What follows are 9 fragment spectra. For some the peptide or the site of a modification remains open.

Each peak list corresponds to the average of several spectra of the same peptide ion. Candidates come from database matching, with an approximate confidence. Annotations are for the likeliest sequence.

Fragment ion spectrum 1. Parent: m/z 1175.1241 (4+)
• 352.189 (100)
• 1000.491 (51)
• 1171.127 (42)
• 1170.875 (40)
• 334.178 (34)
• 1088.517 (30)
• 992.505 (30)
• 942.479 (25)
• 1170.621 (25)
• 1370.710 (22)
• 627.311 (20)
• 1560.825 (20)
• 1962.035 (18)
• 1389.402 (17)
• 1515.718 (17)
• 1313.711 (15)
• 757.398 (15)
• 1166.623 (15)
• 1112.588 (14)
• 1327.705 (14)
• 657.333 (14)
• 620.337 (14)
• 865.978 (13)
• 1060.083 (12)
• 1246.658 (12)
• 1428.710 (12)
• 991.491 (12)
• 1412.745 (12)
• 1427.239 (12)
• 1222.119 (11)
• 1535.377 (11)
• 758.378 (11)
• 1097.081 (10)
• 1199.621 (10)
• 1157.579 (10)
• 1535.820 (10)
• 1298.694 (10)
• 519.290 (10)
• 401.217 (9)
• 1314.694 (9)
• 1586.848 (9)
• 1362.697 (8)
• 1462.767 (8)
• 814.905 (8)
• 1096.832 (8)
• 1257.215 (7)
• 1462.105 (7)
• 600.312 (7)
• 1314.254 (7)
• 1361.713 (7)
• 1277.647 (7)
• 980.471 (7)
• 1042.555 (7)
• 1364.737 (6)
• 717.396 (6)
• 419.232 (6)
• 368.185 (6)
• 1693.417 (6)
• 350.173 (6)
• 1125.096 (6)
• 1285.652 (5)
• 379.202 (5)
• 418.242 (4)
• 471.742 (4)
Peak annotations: 379.202 y7^2, 401.217 y4-17, 418.242 y4, 419.232 int. SIFA, 471.742 y9^2, 519.290 y5, 600.312 y12^2, 620.337 y6, 657.333 y13^2, 717.396 b7, 757.398 y7, 814.905 y16^2, 942.479 y9, 1096.832 y43^4, 1097.081 y43^4+i, 1112.588 y11, 1125.096 y44^4, 1157.579 y22^2, 1170.621 precursor-18^4, 1170.875 precursor-17^4, 1171.127 precursor-17^4+i, 1199.621 y12, 1246.658 y36^3, 1257.215 b25^2, 1285.652 y24^2, 1298.694 y38^3, 1327.705 y39^3, 1361.713 y26-18^2, 1370.710 y26^2, 1389.402 y41^3, 1427.239 y27^2, 1462.105 y43^3, 1515.718 y15, 1962.035 b39-18^2
Sequence: ISIFAGQSGVGKSSLLN[Deamidated]ALLGLQKEILTNDISDNSGLGQHTTTAAR (75%); or ISIFAGQSGVGKSSLLNALLGLQKEILTN[Deamidated]DISDNSGLGQHTTTAAR (15%)
Species: Escherichia coli

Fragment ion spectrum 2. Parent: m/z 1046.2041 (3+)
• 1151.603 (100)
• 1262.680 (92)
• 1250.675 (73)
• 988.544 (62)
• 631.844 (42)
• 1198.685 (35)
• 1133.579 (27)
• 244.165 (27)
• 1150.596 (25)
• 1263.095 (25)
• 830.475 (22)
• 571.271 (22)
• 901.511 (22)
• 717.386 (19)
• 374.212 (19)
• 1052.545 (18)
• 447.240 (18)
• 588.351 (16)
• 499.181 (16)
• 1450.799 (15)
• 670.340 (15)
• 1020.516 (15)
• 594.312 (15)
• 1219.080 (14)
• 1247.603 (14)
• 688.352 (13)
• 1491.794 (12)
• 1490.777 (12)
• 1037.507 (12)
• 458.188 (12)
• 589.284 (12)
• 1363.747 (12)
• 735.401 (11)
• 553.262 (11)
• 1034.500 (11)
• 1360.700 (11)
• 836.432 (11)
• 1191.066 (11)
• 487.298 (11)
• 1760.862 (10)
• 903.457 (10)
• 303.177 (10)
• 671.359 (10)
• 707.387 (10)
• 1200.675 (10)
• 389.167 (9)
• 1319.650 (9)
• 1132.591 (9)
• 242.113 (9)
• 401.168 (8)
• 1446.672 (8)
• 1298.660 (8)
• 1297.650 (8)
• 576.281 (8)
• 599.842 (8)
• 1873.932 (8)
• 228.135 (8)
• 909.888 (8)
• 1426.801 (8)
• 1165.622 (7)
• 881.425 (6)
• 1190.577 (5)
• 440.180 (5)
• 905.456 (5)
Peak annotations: 244.165 y2, 374.212 int. YLP, 401.168 int. EGVD, 599.842 y11-64^2, 631.844 y11^2, 717.386 y6-18, 735.401 y6, 830.475 y7-18, 881.425 b16^2, 903.457 b8, 988.544 y9-64, 1034.500 b9, 1052.545 y9, 1133.579 b10, 1165.622 y10, 1198.685 y11-64, 1262.680 y11, 1426.801 y13-64
Sequence: IKNSVETMMVN[Deamidated]LEGVDIPLGM[Oxidation]ISQYLPK (90%)
Species: Escherichia coli

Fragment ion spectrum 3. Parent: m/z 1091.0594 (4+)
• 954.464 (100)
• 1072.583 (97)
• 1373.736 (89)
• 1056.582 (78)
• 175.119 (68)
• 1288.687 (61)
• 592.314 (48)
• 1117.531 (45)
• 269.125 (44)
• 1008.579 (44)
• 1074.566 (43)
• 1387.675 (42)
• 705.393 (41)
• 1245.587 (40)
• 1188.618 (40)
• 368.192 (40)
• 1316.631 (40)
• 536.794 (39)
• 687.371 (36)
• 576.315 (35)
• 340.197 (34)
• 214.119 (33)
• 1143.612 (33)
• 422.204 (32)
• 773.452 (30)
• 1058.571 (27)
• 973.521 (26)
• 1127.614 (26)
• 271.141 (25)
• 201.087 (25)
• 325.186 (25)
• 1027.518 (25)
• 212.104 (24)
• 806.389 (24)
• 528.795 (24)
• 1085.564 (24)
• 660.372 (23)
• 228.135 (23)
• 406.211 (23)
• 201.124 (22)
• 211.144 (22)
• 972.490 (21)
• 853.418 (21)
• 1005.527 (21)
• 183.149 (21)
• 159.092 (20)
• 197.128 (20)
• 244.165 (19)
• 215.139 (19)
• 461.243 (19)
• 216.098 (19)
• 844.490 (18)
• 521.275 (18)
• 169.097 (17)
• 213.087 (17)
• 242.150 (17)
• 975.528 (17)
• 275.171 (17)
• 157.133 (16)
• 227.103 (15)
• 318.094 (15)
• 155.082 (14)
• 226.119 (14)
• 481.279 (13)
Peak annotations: 226.119 int. APG, 269.125 int. PGN, 271.141 int. GNV, 275.171 y2, 318.094 int. SDD, 325.186 int. VAPG, 368.192 int. PGNV, 422.204 y3, 481.279 int. PGNVL, 528.795 b10-18^2, 536.794 y10^2, 592.314 y5, 660.372 b6, 687.371 b19^3, 705.393 y6, 773.452 b7, 844.490 b8, 973.521 b9, 975.528 y9, 1008.579 y10-64, 1056.582 b10-18, 1072.583 y10, 1074.566 b10, 1085.564 b20-18^2, 1143.612 y11, 1188.618 b11
Sequence: KFGVEVIAETNVPLDPNVHQAIAMVESDDVAPGNVLGIM[Oxidation]QK (90%)
Species: Escherichia coli

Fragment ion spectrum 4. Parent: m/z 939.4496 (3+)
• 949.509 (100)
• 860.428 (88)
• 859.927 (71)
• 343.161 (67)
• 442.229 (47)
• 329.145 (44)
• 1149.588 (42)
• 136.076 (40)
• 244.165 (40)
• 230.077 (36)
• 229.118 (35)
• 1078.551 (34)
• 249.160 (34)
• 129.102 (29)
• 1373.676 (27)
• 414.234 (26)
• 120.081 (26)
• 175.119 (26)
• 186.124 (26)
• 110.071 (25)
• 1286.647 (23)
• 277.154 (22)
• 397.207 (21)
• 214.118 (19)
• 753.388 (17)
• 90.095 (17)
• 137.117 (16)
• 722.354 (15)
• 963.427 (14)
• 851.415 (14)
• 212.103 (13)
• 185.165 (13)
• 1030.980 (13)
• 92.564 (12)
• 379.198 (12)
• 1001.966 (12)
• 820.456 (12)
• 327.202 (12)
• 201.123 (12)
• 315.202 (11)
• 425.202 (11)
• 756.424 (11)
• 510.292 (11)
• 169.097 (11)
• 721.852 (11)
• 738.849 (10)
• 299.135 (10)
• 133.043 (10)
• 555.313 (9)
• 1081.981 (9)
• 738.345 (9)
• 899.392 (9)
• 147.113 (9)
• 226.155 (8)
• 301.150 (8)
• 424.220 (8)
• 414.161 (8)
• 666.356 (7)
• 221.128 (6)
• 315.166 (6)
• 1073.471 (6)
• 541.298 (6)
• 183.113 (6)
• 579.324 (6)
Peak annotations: 110.071 immonium H, 120.081 immonium F, 133.043 immonium C(cam), 175.119 y1, 186.124 int. NV-28, 201.123 a2, 212.103 int. PN, 214.118 int. NV, 229.118 b2, 230.077 int. DN, 299.135 int. PNS, 315.166 a3, 327.202 int. NVL, 329.145 int. DNV, 343.161 b3, 397.207 int. AEPV, 414.161 int. PNSN[Deamidated], 414.234 a4, 424.220 b4-18, 425.202 b4-17, 442.229 b4, 555.313 b5, 579.324 y5, 666.356 y6, 753.388 y7, 949.509 y9, 1001.966 y19^2, 1073.471 y20-17^2, 1078.551 y10, 1081.981 y20^2, 1149.588 y11, 1286.647 y12, 1373.676 y13
Sequence: IDNVLVC[Carbamidomethyl]PNSN[Deamidated]CISHAEPVSSSFAVR (55%); or IDNVLVC[Carbamidomethyl]PN[Deamidated]SNCISHAEPVSSSFAVR (45%)
Species: Escherichia coli

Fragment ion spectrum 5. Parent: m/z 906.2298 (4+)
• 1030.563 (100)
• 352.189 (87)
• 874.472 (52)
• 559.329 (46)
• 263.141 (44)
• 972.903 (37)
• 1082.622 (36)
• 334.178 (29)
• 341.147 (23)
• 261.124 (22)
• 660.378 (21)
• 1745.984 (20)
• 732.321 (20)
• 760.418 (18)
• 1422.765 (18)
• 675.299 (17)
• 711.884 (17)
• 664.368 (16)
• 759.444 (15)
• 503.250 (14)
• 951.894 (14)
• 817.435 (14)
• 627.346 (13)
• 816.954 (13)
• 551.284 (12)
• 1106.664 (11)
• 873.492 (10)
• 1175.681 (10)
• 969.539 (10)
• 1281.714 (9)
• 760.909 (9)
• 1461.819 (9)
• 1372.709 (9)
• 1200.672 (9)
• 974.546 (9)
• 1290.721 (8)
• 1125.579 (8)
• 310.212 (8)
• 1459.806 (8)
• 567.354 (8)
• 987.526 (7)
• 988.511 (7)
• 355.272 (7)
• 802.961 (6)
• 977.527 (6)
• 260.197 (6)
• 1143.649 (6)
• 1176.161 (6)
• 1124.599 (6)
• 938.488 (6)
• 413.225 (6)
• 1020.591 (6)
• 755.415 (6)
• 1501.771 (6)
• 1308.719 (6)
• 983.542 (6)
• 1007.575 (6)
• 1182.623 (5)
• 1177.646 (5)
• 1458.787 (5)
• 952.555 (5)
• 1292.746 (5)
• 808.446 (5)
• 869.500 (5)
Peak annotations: 260.197 y2, 310.212 b3-18, 413.225 int. PAML, 503.250 int. PYIE, 559.329 y5, 660.378 y6, 675.299 int. PYIEGD, 759.444 y7, 874.472 y8, 1030.563 y10, 1143.649 y11, 1200.672 y12, 1372.709 y14, 1501.771 y15
Sequence: ITLQN[Deamidated]GKLN[Deamidated]VPEN[Deamidated]PIIPYIEGDGIGVDVTPAMLK (90%)
Species: Escherichia coli

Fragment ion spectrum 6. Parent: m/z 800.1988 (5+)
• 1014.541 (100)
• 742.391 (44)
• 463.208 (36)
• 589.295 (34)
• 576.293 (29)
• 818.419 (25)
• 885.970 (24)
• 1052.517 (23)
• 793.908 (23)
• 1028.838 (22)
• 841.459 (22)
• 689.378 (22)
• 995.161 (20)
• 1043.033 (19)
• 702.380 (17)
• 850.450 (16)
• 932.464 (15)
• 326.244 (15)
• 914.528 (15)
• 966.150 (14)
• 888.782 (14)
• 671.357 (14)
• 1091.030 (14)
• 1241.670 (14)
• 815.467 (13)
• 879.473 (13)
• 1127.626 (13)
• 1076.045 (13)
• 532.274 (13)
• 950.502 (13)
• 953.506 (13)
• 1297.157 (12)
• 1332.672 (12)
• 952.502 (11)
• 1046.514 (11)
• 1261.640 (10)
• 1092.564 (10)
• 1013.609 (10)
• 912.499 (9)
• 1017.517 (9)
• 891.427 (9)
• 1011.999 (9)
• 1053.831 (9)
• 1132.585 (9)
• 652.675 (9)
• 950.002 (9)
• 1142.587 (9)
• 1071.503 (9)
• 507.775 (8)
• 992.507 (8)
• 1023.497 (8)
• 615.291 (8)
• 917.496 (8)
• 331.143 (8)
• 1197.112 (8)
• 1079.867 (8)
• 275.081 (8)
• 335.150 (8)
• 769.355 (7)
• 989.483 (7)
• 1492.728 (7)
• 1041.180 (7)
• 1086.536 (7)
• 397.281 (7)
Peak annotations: 275.081 int. C[Carbamidomethyl]GG, 326.244 b3, 331.143 int. VAC[Carbamidomethyl], 335.150 y2, 397.281 b4, 463.208 y3, 507.775 y8^2, 576.293 y4, 671.357 b7, 689.378 y5, 742.391 b8, 818.419 y6, 841.459 b9, 891.427 y14^2, 912.499 b10, 917.496 y7, 1014.541 y8, 1127.626 y9, 1241.670 y10, 1332.672 b14, 1492.728 y25^2
Sequence: IIVAC[Carbamidomethyl]GGAVATSTMAAEEIKELC[Carbamidomethyl]QN[Deamidated]HNIPVELIQC[Carbamidomethyl]R (90%); or IIVAC[Carbamidomethyl]GGAVATSTMAAEEIKELC[Carbamidomethyl]QNHN[Deamidated]IPVELIQC[Carbamidomethyl]R (5%)
Species: Escherichia coli

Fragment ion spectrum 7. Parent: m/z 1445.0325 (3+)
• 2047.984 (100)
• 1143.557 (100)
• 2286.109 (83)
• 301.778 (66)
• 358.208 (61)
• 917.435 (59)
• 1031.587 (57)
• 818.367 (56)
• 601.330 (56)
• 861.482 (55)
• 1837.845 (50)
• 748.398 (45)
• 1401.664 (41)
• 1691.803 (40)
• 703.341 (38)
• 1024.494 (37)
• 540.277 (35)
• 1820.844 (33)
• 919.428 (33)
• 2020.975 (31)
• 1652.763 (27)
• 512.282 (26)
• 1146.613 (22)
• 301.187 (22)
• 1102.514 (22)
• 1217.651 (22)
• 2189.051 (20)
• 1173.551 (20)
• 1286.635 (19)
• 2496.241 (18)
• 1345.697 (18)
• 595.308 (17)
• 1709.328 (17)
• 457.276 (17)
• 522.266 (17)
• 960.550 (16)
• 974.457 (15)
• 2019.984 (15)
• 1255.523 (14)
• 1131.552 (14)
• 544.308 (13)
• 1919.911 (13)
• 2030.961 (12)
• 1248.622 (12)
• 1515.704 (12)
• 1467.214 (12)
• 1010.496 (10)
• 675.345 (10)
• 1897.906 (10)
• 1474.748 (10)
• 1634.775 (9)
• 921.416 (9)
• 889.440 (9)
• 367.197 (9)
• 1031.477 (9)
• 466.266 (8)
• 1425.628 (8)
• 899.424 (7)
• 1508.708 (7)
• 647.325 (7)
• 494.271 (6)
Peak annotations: 301.187 y3, 358.208 y4, 367.197 int. PPAT, 457.276 y5, 466.266 int. PPATV, 512.282 a5, 522.266 b5-18, 540.277 b5, 544.308 y6, 595.308 int. PPATVE, 601.330 y7, 675.345 a6, 703.341 b6, 748.398 y8, 818.367 b7, 861.482 y9, 889.440 a8, 899.424 b8-18, 917.435 b8, 919.428 b18^2, 960.550 y10, 974.457 b9, 1024.494 b20^2, 1031.477 b10, 1031.587 y11, 1102.514 b11, 1143.557 y23^2, 1146.613 y12, 1173.551 b12, 1217.651 y13, 1248.622 y25^2, 1286.635 b13, 1401.664 b14, 1474.748 y15, 1515.704 b15, 1634.775 y16, 1652.763 b16, 1691.803 y17, 1820.844 y18, 1837.845 b18, 1919.911 y19, 2019.984 a20, 2020.975 y20, 2030.961 b20-17, 2047.984 b20, 2189.051 y22, 2286.109 y23, 2496.241 y25
Sequence: ITTSHYDVGGAAIDNHGQPLPPATVEGC[Carbamidomethyl]EQADAVLFGSVGGPK (99%)
Species: Escherichia coli

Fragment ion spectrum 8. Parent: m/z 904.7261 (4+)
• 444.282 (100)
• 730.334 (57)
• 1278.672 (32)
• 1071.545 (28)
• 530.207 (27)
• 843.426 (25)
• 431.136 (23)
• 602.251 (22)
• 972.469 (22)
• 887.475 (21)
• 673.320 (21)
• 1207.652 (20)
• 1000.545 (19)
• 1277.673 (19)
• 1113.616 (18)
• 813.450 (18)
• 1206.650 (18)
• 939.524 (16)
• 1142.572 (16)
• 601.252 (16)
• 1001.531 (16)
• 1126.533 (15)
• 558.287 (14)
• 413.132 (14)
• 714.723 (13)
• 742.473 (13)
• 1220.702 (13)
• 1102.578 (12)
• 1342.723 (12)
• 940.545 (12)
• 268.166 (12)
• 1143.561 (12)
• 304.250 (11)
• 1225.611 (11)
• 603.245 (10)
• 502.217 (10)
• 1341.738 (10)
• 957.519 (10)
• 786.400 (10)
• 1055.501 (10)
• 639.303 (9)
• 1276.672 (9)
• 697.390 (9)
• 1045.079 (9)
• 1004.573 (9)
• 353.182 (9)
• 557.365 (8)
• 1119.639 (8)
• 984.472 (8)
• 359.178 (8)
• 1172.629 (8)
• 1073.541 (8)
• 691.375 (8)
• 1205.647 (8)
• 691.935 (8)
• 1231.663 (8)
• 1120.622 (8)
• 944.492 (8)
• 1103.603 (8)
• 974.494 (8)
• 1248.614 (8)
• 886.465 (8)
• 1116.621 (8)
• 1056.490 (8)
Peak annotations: 558.287 y5, 673.320 y6, 730.334 y7, 843.426 y8, 972.469 y9, 974.494 b10, 1071.545 y10, 1116.621 b22^2, 1142.572 y11, 1143.561 y11+i, 1172.629 b23-17^2, 1231.663 y24-17^2, 1248.614 b12-17
Sequence: IAAGTQTMTVYKPITLLAN[Deamidated]TAAEIAVELGN[Deamidated]GQEPK (90%)
Species: Escherichia coli

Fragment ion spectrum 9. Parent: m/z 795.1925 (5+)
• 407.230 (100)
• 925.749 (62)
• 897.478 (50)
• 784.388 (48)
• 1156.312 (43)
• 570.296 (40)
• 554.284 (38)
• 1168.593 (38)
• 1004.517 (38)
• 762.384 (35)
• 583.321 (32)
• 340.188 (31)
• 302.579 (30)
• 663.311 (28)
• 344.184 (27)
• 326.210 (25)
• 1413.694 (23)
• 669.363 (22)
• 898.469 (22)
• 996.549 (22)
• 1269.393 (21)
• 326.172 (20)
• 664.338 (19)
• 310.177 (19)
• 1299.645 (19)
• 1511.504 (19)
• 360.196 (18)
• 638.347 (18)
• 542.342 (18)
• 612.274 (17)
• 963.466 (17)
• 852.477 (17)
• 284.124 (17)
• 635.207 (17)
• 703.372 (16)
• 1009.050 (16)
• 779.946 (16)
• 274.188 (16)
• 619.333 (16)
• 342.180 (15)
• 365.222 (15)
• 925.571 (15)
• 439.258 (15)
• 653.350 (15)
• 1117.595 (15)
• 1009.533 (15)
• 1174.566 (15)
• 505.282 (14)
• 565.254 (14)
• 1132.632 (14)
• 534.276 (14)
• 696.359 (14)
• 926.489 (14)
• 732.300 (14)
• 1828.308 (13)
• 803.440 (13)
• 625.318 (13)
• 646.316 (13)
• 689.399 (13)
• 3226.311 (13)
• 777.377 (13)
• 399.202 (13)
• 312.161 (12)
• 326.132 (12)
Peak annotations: 310.177 y2, 340.188 int. PIE, 360.196 int. VYP, 407.230 y3, 439.258 int. PIEV, 505.282 int. PIFF, 542.342 b5, 554.284 int. PIEVD, 570.296 y4, 619.333 int. PIFFN, 653.350 int. PIEVDV, 669.363 y5, 689.399 b6, 784.388 y6, 803.440 b7, 897.478 y7, 898.469 y7+i, 963.466 y17-17^2, 996.549 y8, 1168.593 y10, 1299.645 y11, 1413.694 y12
Sequence: IAPIFFNTMEDAGALPIEVDVSN[Deamidated]LNMGDVIDVYPYK (70%); or IAPIFFN[Deamidated]TMEDAGALPIEVDVSNLNMGDVIDVYPYK (10%)
Species: Escherichia coli

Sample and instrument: The sample was sourced from Escherichia coli. The peptide ions were fragmented by HCD.